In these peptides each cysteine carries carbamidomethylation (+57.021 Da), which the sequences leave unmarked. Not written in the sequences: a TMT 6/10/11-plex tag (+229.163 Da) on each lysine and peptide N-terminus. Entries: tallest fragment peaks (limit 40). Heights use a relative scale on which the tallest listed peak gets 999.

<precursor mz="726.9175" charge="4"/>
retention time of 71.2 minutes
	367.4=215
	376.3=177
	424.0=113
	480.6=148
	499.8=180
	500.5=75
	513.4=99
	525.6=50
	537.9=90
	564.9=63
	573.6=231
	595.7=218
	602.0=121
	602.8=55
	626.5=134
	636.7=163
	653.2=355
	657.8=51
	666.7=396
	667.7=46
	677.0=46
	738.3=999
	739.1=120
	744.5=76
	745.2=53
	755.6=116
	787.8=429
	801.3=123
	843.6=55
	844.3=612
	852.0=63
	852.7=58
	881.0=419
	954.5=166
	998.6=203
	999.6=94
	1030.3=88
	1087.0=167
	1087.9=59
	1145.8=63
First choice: LAVIENEFGEVGIDDDLLKK
Reliability: 99%
Modifications: only the fixed ones
Formula: C123[13C]12H221N26[15N]3O40
Calculated monoisotopic mass: 2903.6464 Da
Precursor error: -1.9 ppm
Source protein: CobW C-terminal domain-containing protein (PECAL_6P10710, A0A8J2T061)
Location: 39-58
Fragment annotation:
367.4	y2++
376.3	y1
424.0	y3++
480.6	y4++
499.8	b7++
513.4	b3
525.6	y10+++
537.9	y5++
573.6	b8++
595.7	y6++
602.0	b9++
626.5	b4
636.7	y13+++
653.2	y7++
666.7	b10++
738.3	y9++
744.5	b12++
755.6	b5
787.8	y10++
801.3	b13++
852.0	y11++
881.0	y12++
954.5	y13++
998.6	b7
999.6	b7 isotope
1030.3	b17++
1087.0	b18++
1145.8	b8

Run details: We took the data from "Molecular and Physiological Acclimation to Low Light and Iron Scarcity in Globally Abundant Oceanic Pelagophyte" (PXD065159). The sample is from Pelagomonas calceolata. Sample conditions: strain: CCMP1756; material: cells; medium: Aquil synthetic seawater; mixed conditions: iron replete, deplete and resupply at high and low light, day and night, plus pooled reference; fraction: 9. For digestion, trypsin was used. Mass spectrometer LTQ Orbitrap Velos, fragmentation CID. Expect fragment mass errors of up to 0.5 m/z.